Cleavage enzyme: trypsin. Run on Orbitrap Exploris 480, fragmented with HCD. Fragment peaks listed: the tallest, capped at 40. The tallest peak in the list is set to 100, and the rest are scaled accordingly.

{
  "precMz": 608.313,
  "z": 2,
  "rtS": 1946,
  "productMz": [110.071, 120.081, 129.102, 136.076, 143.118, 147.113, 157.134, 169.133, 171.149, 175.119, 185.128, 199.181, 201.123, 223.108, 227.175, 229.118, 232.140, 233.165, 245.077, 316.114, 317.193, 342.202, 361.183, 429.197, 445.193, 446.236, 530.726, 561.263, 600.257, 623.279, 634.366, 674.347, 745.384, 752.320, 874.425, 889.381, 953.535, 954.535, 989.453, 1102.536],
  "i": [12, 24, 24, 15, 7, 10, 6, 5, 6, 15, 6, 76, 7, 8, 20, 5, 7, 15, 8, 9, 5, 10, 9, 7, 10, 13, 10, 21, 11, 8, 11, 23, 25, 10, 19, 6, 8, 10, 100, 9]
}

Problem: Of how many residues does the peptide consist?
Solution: 11 residues long.

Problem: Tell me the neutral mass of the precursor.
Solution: First m/z − 1.00728, then × 2: 1214.611 Da.

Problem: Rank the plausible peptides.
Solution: LIDEAIDEAAR - firm

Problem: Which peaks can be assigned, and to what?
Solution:
989.453 → y9
199.181 → a2
745.384 → y7
674.347 → y6
561.263 → y5
227.175 → b2
874.425 → y8
175.119 → y1
446.236 → y4
342.202 → b3
1102.536 → y10
316.114 → int DEA
245.077 → int DE
429.197 → int IDEA
201.123 → int ID-CO
185.128 → int AI
157.134 → int AI-CO
229.118 → int ID
317.193 → y3

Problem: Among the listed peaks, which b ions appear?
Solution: b2 and b3.

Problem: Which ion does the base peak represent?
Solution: Assignment for m/z 989.453: y9, i.e. the last 9 residues (DEAIDEAAR), charge 1+.

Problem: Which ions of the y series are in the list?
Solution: y1, y3, y4, y5, y6, y7, y8, y9 and y10.

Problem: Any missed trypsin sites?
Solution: No.